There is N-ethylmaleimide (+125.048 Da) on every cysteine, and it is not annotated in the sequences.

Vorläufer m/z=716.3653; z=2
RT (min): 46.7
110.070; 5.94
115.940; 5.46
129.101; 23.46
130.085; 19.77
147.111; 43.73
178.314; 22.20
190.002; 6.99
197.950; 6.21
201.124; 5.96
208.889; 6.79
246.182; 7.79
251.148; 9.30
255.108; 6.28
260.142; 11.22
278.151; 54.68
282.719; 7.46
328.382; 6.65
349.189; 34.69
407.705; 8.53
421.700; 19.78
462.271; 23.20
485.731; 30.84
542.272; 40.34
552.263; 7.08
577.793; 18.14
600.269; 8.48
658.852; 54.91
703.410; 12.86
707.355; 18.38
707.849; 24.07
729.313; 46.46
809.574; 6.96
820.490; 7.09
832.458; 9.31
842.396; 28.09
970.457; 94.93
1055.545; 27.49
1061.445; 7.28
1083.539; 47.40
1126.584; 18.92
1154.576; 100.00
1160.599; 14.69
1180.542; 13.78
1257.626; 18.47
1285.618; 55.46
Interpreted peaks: 147.111 -> y1+ | 278.151 -> y2+ | 349.189 -> y3+ | 462.271 -> y4+ | 703.410 -> y6+ | 832.458 -> y7+ | 1160.599 -> y10+ | 658.852 -> y11++ | 600.269 -> b5+ | 729.313 -> b6+ | 842.396 -> b7+ | 421.700 -> b7++ | 970.457 -> b8+ | 485.731 -> b8++ | 1083.539 -> b9+ | 542.272 -> b9++ | 1154.576 -> b10+ | 577.793 -> b10++ | 1285.618 -> b11+ | 129.101 -> y1-H2O+ | 130.085 -> y1-NH3+ | 260.142 -> y2-H2O+ | 255.108 -> b2-NH3+ | 1055.545 -> a9+ | 1126.584 -> a10+ | 1257.626 -> a11+ | 707.355 -> parent-H2O++ | 707.849 -> parent-NH3++
Sequence: DRAEQELQLAMK (secure, 99%)
Mods: none
Mass error: -1.9 ppm
Explained intensity: 86%
Backbone bonds with an ion: 9 of 11
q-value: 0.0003
Precursor neutral mass: 1430.716 Da
Order not fixed by the main ion series: A3-Q5

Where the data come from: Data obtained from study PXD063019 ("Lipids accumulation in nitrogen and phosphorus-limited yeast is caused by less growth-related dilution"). Species in the dataset: Yarrowia lipolytica and Rhodotorula toruloides. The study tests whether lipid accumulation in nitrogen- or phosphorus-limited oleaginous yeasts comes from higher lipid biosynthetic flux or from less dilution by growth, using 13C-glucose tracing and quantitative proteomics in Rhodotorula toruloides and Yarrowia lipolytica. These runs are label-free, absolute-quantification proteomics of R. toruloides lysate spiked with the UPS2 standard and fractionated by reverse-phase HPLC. Experimental condition: strain: IFO0880; material: cells; method: label-free data-dependent acquisition, Orbitrap Fusion Lumos. Enzymatic digestion was performed using trypsin. For these spectra the fragmentation method was HCD.